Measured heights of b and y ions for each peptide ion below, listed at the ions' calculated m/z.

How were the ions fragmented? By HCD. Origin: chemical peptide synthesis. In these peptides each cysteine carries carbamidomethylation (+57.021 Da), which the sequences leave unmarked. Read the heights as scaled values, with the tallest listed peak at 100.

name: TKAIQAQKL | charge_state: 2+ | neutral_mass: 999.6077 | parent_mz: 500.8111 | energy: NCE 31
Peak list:
771.47 100 (y7)
230.15 49 (b2)
700.44 34 (y6)
260.20 31 (y2)
301.19 30 (b3)
587.35 30 (y5)
459.29 25 (y4)
741.43 14 (b7)
132.10 8 (y1)

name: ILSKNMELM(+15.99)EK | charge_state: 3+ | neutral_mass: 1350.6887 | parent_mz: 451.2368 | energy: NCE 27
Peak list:
563.27 100 (y9^2)
619.81 70 (y10^2)
910.40 28 (y7)
227.18 16 (b2)
519.75 15 (y8^2)
536.27 15 (y4)
665.32 10 (y5)
796.36 10 (y6)
423.19 7 (y3)
147.11 6 (y1)
276.16 3 (y2)
816.43 1 (b7)
1038.50 1 (y8)

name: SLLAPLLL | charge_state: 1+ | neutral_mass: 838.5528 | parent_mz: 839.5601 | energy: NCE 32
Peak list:
455.32 100 (y4)
314.21 64 (b3)
245.19 36 (y2)
201.12 28 (b2)
385.24 24 (b4)
482.30 23 (b5)
595.38 17 (b6)
526.36 13 (y5)
708.47 11 (b7)
358.27 7 (y3)

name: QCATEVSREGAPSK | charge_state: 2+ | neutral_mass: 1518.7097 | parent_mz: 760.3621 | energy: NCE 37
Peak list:
331.20 100 (y3)
1160.59 73 (y11)
1231.63 73 (y12)
831.43 53 (y8)
930.50 44 (y9)
1059.54 40 (y10)
234.14 35 (y2)
289.10 34 (b2)
147.11 33 (y1)
687.31 25 (b13^2)
1189.53 23 (b11)
744.40 14 (y7)
1391.66 13 (y13)
402.23 10 (y4)
459.26 10 (y5)

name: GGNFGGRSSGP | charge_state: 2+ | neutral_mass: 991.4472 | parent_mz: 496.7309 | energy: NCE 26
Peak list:
617.30 100 (y7)
229.09 32 (b3)
764.37 31 (y8)
116.07 20 (y1)
173.09 18 (y2)
560.28 18 (y6)
877.39 17 (b10)
376.16 11 (b4)
820.37 10 (b9)
382.69 6 (y8^2)
115.05 5 (b2)

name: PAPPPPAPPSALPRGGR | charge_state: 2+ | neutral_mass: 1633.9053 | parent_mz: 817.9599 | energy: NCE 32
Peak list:
733.91 100 (y15^2)
636.86 38 (y13^2)
685.39 38 (y14^2)
725.40 14 (b8)
628.35 13 (b7)
175.12 12 (y1)
1272.72 12 (y13)
169.10 9 (b2)
363.20 9 (b4)
1175.66 8 (y12)
1007.57 7 (y10)
1369.77 7 (y14)
266.15 5 (b3)
460.26 5 (b5)
504.29 5 (y10^2)
588.34 5 (y12^2)
769.43 5 (y16^2)
539.81 3 (y11^2)